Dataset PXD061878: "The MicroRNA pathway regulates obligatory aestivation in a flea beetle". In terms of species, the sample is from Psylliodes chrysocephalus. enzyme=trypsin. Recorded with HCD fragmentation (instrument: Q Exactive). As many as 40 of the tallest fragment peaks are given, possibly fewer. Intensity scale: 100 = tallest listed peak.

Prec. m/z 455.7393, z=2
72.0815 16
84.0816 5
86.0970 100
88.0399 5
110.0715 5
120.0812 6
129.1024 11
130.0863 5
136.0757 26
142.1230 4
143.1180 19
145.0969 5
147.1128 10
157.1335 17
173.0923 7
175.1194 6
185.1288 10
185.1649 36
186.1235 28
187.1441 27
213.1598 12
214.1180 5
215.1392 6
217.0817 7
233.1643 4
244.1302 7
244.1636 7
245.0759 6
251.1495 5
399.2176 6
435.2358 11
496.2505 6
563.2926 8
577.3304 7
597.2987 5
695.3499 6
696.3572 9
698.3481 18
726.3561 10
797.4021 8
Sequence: LAYQYPR (probable)
Calculated monoisotopic mass: 909.4709 Da
Explained intensity: 39%
Cleavages seen: 5 of 6
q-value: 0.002
From protein: Venom dipeptidyl peptidase 4 (PSYICH_LOCUS9167, A0A9P0GFI0)
Protein's organism: Psylliodes chrysocephalus
Precursor neutral mass: 909.464 Da
Stretches of unproven order: Y5-P6
Assignments:
| m/z | ion |
|---|---|
| 175.1194 | y1 |
| 435.2358 | y3 |
| 563.2926 | y4 |
| 726.3561 | y5 |
| 797.4021 | y6 |
| 185.1288 | b2 |
| 157.1335 | a2 |
| 86.0970 | Imm-L/I |
| 136.0757 | Imm-Y |